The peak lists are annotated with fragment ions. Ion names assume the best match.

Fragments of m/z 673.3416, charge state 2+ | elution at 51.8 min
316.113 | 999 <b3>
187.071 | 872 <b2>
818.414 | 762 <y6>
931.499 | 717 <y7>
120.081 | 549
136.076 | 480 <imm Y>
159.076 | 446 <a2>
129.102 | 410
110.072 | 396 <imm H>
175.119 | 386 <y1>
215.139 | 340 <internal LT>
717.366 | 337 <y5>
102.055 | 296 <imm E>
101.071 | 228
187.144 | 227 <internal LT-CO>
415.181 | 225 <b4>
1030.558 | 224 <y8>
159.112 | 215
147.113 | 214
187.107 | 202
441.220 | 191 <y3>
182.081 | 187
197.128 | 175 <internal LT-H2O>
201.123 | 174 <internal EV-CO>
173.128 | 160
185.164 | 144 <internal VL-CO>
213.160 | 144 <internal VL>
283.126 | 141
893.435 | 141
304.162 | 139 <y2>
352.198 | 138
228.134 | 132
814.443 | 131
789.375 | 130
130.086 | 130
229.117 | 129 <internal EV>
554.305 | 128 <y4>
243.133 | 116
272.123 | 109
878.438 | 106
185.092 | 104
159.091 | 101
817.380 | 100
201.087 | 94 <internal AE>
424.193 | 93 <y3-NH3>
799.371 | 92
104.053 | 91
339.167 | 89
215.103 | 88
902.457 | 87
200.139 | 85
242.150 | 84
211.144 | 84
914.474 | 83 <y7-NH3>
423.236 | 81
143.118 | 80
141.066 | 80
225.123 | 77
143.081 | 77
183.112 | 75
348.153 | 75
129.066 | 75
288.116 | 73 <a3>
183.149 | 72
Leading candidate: DAEVLTYLHER (99%)
Chemical formula: C59H92N16O20
Calculated mass: 1344.6674 Da
Precursor mass error: +0.9 ppm
Explained intensity: 62%
Order taken from the database: D1-A2

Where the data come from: The material is from Drosophila melanogaster. Digestion enzyme: trypsin. Instrument used: Q Exactive. Fragmentation used: HCD.